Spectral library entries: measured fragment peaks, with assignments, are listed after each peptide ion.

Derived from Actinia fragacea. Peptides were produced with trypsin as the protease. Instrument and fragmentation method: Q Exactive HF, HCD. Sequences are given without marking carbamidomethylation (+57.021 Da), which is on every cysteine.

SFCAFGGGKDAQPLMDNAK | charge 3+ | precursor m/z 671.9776
120.081	37	Imm-F
129.103	47	y1-H2O
133.043	57	Imm-C(cam)
136.076	15	?
147.113	22	y1
183.077	16	?
187.145	35	?
200.103	55	int AQ
204.080	20	int CA-CO
207.113	98	a2
215.139	32	?
232.076	24	int CA
235.108	25	b2
304.129	30	?
313.187	16	?
332.193	20	y3
375.166	16	?
379.143	14	int FCA
394.703	14	y7++
395.139	26	b3
409.282	20	?
447.218	18	y4
512.297	15	?
555.812	16	?
578.260	28	y5
614.289	19	?
691.344	14	y6
701.342	25	y14++
703.400	14	?
761.357	14	?
774.877	33	y15++
788.397	100	y7
810.395	20	y16++
890.409	16	y17++
903.476	30	?
1023.582	20	?
1032.519	25	?
1102.521	16	y10
1110.615	17	?
1145.605	44	?
Confidence: 99%

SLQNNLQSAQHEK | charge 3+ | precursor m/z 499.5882
101.072	31	Imm-Q
102.056	8	Imm-E
110.072	22	Imm-H
120.081	12	?
127.087	10	?
129.103	54	y1-H2O
130.087	13	y1-NH3
136.076	29	?
141.103	8	?
147.113	25	y1
173.129	100	a2
175.119	13	?
186.124	12	?
193.098	10	?
197.165	9	?
200.103	8	int AQ
201.124	23	b2
226.119	8	?
240.135	17	?
244.166	14	?
258.145	17	y2-H2O
340.126	16	?
351.167	10	?
353.218	10	?
369.177	13	?
371.193	14	?
413.215	14	y3
471.295	14	?
482.263	12	?
540.263	10	?
612.309	9	y5
613.330	10	?
639.338	17	?
639.808	9	y11-H2O++
640.305	10	y11-NH3++
698.320	8	?
699.342	35	y6
795.404	10	?
810.374	12	y7-NH3
827.403	13	y7
Confidence: 99%